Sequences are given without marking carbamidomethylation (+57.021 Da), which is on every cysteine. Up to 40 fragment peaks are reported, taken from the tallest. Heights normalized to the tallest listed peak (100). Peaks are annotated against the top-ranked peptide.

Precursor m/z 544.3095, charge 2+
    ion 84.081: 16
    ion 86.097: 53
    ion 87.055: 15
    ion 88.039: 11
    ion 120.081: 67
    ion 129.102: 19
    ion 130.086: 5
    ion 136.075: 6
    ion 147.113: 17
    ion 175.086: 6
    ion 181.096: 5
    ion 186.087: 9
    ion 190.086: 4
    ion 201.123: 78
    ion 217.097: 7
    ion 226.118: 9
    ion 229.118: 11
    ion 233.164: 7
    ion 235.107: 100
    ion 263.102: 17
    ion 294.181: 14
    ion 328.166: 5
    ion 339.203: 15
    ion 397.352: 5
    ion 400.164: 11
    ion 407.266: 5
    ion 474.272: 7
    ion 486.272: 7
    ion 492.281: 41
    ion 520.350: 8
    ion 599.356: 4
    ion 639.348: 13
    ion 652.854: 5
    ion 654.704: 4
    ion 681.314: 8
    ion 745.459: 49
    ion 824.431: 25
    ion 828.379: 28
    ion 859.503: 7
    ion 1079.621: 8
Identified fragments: {"147.11": "y1+ +K", "407.27": "y3+ +FL", "520.35": "y4+ +L", "745.46": "y6+ +PQ", "859.50": "y7+ +N", "229.12": "b2+ +DL", "129.10": "y1-H2O+", "130.09": "y1-NH3+", "88.04": "a1+", "201.12": "a2+", "226.12": "internal PQ", "339.20": "internal PQL", "486.27": "internal PQLF", "599.36": "internal PQLFL", "84.08": "K-NH3 immonium", "86.10": "L/I immonium", "87.06": "N immonium", "120.08": "F immonium"}
First choice: DLNPQLFLK [very high]
PTMs: none; Elemental formula: C51H82N12O14; Calculated monoisotopic mass: 1086.6073 Da; Precursor mass error: -2.7 ppm; Explained intensity: 54%; Backbone bonds with an ion: 5 of 8; Protein match: Subfamily M3A non-peptidase homologue (M03 family) (A0A3Q0KT12); Residues: 812-820; Species: Schistosoma mansoni; Measured neutral mass: 1086.604 Da

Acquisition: The sample was taken from Schistosoma mansoni. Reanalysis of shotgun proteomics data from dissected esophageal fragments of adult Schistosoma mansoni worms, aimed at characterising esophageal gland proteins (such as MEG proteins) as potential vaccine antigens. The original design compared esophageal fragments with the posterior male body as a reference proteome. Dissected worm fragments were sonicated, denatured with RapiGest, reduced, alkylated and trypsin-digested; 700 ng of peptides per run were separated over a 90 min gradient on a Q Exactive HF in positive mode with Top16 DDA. Experimental condition: material: esophageal fragment of adult worm; time: adult, 45 days after mouse infection. Enzymatic digestion was performed using trypsin. The experiment used Q Exactive HF as its mass spectrometer.